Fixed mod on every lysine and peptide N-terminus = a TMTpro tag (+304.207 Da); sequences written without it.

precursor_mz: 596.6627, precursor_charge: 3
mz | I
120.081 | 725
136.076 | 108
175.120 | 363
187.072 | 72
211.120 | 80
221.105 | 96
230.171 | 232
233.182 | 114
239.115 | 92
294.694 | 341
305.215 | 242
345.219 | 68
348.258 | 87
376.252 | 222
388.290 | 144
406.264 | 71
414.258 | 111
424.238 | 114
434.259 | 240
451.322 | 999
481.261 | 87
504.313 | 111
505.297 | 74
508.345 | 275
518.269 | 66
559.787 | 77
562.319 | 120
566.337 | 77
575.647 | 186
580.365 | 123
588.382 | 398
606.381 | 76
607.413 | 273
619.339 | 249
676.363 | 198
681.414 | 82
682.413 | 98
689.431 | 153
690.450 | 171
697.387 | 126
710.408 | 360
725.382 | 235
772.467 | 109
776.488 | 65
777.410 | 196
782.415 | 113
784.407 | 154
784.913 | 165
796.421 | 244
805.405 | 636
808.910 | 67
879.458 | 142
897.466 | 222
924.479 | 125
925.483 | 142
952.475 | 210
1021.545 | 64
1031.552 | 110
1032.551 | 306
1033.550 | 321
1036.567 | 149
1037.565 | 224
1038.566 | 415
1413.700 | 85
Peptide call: EAGYATHM[Oxidation]VGK (confidence 99%)
Modified residues: oxidation on M8; Elemental formula: C66[13C]14H128N16[15N]4O23S; Calculated monoisotopic mass: 1786.9533 Da; Intensity explained: 29%; Cleavages seen: 9 of 10; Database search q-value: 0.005; From protein: Arylsulfatase B (Arsb, P50429); Precursor neutral mass: 1786.966 Da
What each peak is: [(451.322, "y1"), (508.345, "y2"), (607.413, "y3"), (434.259, "b1"), (505.297, "b2"), (562.319, "b3"), (725.382, "b4"), (796.421, "b5"), (897.466, "b6"), (690.450, "y4-64"), (879.458, "b6-18"), (406.264, "a1"), (697.387, "a4"), (136.076, "Imm-Y"), (305.215, "whole tag")]

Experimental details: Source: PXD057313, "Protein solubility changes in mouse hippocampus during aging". Biological source: Mus musculus. Sample conditions: run type: fraction series; material: hippocampus; fraction: 40. Protease: trypsin. Fragmentation was carried out by HCD, with Orbitrap Exploris 480 as the instrument.